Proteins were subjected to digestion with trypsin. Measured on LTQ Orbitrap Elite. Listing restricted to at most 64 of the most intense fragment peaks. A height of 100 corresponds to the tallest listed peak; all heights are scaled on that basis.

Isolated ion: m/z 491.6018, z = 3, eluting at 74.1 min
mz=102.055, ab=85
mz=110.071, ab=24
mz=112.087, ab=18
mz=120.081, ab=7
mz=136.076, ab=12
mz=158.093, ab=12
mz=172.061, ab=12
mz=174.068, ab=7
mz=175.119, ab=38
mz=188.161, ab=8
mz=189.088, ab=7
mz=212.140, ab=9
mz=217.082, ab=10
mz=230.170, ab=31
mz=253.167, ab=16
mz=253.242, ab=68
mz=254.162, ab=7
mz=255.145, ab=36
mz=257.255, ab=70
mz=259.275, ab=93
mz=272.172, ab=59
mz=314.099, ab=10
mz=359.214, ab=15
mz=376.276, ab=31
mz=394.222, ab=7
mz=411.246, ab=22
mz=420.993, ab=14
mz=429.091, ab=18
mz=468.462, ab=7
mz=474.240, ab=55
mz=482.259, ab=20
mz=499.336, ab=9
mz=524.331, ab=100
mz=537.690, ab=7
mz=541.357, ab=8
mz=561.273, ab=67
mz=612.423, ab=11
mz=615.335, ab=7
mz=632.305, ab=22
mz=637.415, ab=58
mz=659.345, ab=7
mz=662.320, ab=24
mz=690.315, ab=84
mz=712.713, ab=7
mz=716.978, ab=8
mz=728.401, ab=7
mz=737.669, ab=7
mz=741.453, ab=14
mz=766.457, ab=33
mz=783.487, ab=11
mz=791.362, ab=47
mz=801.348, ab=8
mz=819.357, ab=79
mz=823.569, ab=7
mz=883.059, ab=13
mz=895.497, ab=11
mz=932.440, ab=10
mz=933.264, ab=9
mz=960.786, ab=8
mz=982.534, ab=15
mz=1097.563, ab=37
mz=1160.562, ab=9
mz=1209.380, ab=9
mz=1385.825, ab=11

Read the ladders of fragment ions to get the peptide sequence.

The precursor at m/z 491.6018 with charge 3+ has a neutral mass of 1471.784 Da.

y series from the C-terminal end, starting value H2O + H+ (19.018):
y1 175.119: +156.101 = R
y2 272.172: +97.053 = P
y4 541.357: +269.185 = perhaps L/I + R (order unknown)
y6 783.487: +242.130 = perhaps E + L/I (order unknown)
From the final y ion to the full peptide (MH+): 689.30 = a gap, left open

Here is the b series, read from the N-terminus and starting from a proton (1.007):
b1 359.214: +358.207 = E with the terminal +229.16
b2 474.240: +115.026 = D
b3 561.273: +87.033 = S
b4 690.315: +129.042 = E
b5 819.357: +129.042 = E
b6 932.440: +113.083 = L/I

These singly charged ions give only part of the sequence: [TMT6plex]-EDSEEL<gap 269.185>PR. I and L are not distinguished.

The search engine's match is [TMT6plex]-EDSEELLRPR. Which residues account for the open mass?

LR accounts for the 269.185 gap (calc. 269.185).
Peptide mass: 1471.783 Da (calculated).

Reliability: 99%
Fragment matches: 175.12 is y1+, 272.17 is y2+, 541.36 is y4+, 783.49 is y6+, 359.21 is b1+, 474.24 is b2+, 561.27 is b3+, 690.32 is b4+, 819.36 is b5+, 932.44 is b6+, 158.09 is y1-NH3+, 254.16 is y2-H2O+, 255.15 is y2-NH3+, 411.25 is y3-NH3+, 524.33 is y4-NH3+, 637.42 is y5-NH3+, 766.46 is y6-NH3+, 895.50 is y7-NH3+, 982.53 is y8-NH3+, 1097.56 is y9-NH3+, 801.35 is b5-H2O+, 662.32 is a4+, 791.36 is a5+, 189.09 is internal-SE-CO, 217.08 is internal-SE, 102.06 is immonium E, 112.09 is immonium R-NH3, 230.17 is tag ion